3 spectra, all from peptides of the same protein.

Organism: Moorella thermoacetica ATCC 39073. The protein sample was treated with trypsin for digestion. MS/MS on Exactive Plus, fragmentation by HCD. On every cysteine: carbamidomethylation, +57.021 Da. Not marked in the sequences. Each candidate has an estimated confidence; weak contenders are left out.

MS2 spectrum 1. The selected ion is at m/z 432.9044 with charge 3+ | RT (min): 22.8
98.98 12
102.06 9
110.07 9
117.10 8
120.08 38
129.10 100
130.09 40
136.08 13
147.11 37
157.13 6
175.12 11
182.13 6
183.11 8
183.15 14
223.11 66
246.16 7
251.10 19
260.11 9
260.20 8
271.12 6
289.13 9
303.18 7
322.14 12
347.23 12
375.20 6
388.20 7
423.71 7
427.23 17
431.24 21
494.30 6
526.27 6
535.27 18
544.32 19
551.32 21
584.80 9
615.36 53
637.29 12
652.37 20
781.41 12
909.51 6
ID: KVCKETGFSLK
Probability correct: 0.99
Peak annotations: {"y1-H2O": 129.10, "y1-NH3": 130.09, "imm F": 120.08, "y1": 147.11, "y5": 551.32, "y6": 652.37, "y9++": 535.27, "precursor-NH3+++": 427.23, "y3": 347.23, "y7": 781.41, "y10++": 584.80, "imm E": 102.06, "y2": 260.20, "b3": 388.20, "y4": 494.30, "y9-H2O++": 526.27}

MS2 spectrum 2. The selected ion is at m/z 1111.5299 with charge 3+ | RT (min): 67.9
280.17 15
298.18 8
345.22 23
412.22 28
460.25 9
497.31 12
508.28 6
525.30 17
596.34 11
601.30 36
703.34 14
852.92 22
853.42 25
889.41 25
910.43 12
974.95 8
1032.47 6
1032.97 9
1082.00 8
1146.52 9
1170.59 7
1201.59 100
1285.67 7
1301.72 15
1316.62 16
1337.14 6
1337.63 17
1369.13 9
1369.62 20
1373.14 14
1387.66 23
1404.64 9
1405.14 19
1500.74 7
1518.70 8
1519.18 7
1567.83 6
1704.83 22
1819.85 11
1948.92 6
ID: PTVNLAGM(ox)QLEVDEDGFIADPSKWNEDVAR
Probability correct: 0.99
Peak annotations: {"y10": 1201.59, "y10++": 601.30, "b4": 412.22, "y7": 889.41, "y15++ M+1": 853.42, "y3": 345.22, "y12": 1387.66, "y15++": 852.92, "y15": 1704.83, "y24++ M+1": 1369.62, "y25++ M+1": 1405.14, "b5": 525.30, "y11": 1316.62, "b3-H2O": 280.17, "y6": 703.34, "y16++": 910.43, "a5": 497.31, "y16": 1819.85, "b6": 596.34, "y18++ M+1": 1032.97, "y25++": 1404.64, "y4": 460.25, "y24++": 1369.13, "y20++": 1146.52, "b3": 298.18, "y17++": 974.95, "y19++": 1082.00, "b11": 1170.59, "y13": 1500.74, "b5-NH3": 508.28, "y18++": 1032.47}

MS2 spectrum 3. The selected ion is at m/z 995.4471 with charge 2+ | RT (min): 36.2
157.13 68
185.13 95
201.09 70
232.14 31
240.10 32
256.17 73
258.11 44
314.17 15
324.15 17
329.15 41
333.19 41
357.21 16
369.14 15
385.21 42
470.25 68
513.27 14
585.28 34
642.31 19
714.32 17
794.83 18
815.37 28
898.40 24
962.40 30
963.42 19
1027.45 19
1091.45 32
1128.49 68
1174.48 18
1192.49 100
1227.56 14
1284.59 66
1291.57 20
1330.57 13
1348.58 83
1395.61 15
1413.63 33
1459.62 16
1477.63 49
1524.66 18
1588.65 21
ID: ALAEQEGVTEM(ox)TEDHWK
Probability correct: 0.99
Peak annotations: {"y9": 1192.49, "b2": 185.13, "y11": 1348.58, "b3": 256.17, "int(AE)": 201.09, "y9-CH4SO": 1128.49, "y3": 470.25, "a2": 157.13, "y11-CH4SO": 1284.59, "y12": 1477.63, "int(EQ)": 258.11, "b4": 385.21, "int(AEQ)": 329.15, "y2": 333.19, "y4": 585.28, "y12-CH4SO": 1413.63, "int(EQ-H2O)": 240.10, "y8": 1091.45, "y7": 962.40, "y6": 815.37, "y7-CH4SO": 898.40, "y13-NH3": 1588.65, "y10": 1291.57, "y8-CH4SO": 1027.45, "b6": 642.31, "y9-H2O": 1174.48, "y13-NH3++": 794.83, "y5": 714.32, "int(HW)": 324.15, "a4": 357.21, "y12-H2O": 1459.62, "int(LAE)": 314.17, "b5": 513.27, "y10-CH4SO": 1227.56, "y11-H2O": 1330.57}

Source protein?
DsrC-like protein (Moth_1632, Q2RI05).

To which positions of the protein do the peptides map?
PTVNLAGMQLEVDEDGFIADPSKWNEDVAR (2-31), ALAEQEGVTEMTEDHWK (32-48), KVCKETGFSLK (68-78).

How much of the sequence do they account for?
55%, that is 58 of 105 residues.